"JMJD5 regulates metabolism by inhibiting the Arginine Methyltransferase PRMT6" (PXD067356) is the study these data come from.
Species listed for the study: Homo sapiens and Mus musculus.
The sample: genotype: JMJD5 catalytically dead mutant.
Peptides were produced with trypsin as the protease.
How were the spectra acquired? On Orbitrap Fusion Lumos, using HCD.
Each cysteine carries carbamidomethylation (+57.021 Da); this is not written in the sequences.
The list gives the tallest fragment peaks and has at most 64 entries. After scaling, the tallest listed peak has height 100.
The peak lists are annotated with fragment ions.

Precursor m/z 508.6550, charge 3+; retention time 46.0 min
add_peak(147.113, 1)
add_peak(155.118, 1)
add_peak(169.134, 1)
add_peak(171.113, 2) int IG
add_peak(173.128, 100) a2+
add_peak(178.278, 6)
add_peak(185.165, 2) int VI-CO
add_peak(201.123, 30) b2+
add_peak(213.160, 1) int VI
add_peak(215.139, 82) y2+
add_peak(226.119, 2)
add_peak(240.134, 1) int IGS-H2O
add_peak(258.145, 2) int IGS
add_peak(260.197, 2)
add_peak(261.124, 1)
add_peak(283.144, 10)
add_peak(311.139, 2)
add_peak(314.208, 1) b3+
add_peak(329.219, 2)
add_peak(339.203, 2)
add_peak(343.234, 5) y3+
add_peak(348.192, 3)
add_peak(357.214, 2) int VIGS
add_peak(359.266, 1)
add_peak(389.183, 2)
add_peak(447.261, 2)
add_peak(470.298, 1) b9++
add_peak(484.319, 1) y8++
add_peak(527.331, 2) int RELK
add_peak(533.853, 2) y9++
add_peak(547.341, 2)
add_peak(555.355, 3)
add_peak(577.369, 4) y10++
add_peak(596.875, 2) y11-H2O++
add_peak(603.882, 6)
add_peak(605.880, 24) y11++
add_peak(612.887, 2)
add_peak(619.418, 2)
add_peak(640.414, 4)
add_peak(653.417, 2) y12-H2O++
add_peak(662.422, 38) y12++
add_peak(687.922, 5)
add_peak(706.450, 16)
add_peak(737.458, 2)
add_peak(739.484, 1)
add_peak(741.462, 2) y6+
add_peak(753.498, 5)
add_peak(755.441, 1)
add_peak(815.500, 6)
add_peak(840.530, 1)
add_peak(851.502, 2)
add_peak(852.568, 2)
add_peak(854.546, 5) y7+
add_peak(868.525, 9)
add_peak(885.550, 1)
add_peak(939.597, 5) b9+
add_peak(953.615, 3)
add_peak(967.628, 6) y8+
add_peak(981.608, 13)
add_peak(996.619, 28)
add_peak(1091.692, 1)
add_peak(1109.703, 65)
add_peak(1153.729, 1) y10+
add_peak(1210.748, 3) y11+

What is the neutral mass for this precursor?
Applying (m/z − 1.00728) × 3 yields 1522.943 Da.

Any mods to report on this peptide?
No, nothing to report.

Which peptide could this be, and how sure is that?
TVIGSVLLRELKPV [0.99]